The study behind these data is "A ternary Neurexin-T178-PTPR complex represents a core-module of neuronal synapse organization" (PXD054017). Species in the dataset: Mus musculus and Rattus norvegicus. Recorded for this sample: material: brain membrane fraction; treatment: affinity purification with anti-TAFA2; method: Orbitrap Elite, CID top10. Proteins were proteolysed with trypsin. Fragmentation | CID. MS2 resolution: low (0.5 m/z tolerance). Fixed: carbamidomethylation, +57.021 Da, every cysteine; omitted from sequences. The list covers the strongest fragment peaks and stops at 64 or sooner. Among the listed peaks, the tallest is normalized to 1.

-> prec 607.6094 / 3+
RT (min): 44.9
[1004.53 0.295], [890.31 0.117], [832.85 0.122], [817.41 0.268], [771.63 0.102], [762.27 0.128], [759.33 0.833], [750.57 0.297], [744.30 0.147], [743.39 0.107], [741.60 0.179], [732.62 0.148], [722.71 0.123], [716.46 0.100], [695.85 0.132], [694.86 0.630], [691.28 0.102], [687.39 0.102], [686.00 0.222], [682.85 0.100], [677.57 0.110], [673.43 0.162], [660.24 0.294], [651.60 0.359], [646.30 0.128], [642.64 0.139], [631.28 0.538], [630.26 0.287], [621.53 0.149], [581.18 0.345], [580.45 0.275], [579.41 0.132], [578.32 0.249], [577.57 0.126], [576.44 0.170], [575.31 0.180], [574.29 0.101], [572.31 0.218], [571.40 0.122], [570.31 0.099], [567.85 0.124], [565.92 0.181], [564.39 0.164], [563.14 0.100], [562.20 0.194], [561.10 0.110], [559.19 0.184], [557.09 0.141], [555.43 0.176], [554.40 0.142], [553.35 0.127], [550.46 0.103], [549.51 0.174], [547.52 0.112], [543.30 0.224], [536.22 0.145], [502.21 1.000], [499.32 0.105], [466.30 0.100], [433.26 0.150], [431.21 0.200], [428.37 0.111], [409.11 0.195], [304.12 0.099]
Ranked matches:
  [Formyl]-QFEEEKANWEAQQR, 0.90
PTMs: formylation on the N-terminus
Molecular formula: C78H113N23O28
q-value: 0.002
Matched peaks:
[1004.53 0.295] = n/a, [890.31 0.117] = b7+, [832.85 0.122] = y13++, [817.41 0.268] = y6+, [771.63 0.102] = n/a, [762.27 0.128] = n/a, [759.33 0.833] = y12++, [750.57 0.297] = n/a, [744.30 0.147] = n/a, [743.39 0.107] = n/a, [741.60 0.179] = n/a, [732.62 0.148] = n/a, [722.71 0.123] = n/a, [716.46 0.100] = n/a, [695.85 0.132] = n/a, [694.86 0.630] = y11++, [691.28 0.102] = b5+, [687.39 0.102] = n/a, [686.00 0.222] = n/a, [682.85 0.100] = n/a, [677.57 0.110] = n/a, [673.43 0.162] = n/a, [660.24 0.294] = b10++, [651.60 0.359] = n/a, [646.30 0.128] = n/a, [642.64 0.139] = n/a, [631.28 0.538] = y5+, [630.26 0.287] = y10++, [621.53 0.149] = n/a, [581.18 0.345] = n/a, [580.45 0.275] = n/a, [579.41 0.132] = n/a, [578.32 0.249] = n/a, [577.57 0.126] = n/a, [576.44 0.170] = n/a, [575.31 0.180] = n/a, [574.29 0.101] = n/a, [572.31 0.218] = n/a, [571.40 0.122] = n/a, [570.31 0.099] = n/a, [567.85 0.124] = n/a, [565.92 0.181] = y9++, [564.39 0.164] = n/a, [563.14 0.100] = n/a, [562.20 0.194] = b4+, [561.10 0.110] = n/a, [559.19 0.184] = n/a, [557.09 0.141] = n/a, [555.43 0.176] = n/a, [554.40 0.142] = n/a, [553.35 0.127] = n/a, [550.46 0.103] = n/a, [549.51 0.174] = n/a, [547.52 0.112] = n/a, [543.30 0.224] = n/a, [536.22 0.145] = n/a, [502.21 1.000] = y4+, [499.32 0.105] = n/a, [466.30 0.100] = y7++, [433.26 0.150] = n/a, [431.21 0.200] = y3+, [428.37 0.111] = n/a, [409.11 0.195] = n/a, [304.12 0.099] = b2+